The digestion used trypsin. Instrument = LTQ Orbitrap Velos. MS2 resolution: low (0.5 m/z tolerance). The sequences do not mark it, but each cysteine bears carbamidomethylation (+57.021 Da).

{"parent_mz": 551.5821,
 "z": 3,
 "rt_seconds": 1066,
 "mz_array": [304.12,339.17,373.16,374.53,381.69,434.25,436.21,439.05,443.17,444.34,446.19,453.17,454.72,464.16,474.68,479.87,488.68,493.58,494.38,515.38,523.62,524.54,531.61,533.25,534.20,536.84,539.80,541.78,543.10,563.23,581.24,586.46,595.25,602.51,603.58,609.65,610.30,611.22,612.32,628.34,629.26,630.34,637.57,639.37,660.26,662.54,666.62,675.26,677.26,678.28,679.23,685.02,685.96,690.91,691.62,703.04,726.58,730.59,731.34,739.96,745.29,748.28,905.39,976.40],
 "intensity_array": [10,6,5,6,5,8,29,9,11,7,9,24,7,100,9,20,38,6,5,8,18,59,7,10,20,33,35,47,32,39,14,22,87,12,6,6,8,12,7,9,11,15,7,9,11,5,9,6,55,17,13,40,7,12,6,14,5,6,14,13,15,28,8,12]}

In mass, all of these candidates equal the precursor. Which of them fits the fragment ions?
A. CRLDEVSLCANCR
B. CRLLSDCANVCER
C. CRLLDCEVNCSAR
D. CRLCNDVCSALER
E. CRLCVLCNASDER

The answer is CRLLSDCANVCER, option B.

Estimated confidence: 99%
Peak annotations: y2 +ER 304.12; y3 +C 464.16; y4 +V 563.23; y5 +N 677.26; y5^2 339.17; y6 +A 748.28; y7^2 +C 454.72; b5 630.34; b6 +D 745.29; b6^2 373.16; b7 +C 905.39; b7^2 453.17; b8 +A 976.40; b8^2 488.68; b10^2 +NV 595.25; b11^2 +C 675.26; b12^2 +E 739.96; b8-H2O^2 479.87; b9-H2O^2 536.84; b10-H2O^2 586.46; y5 13C 678.28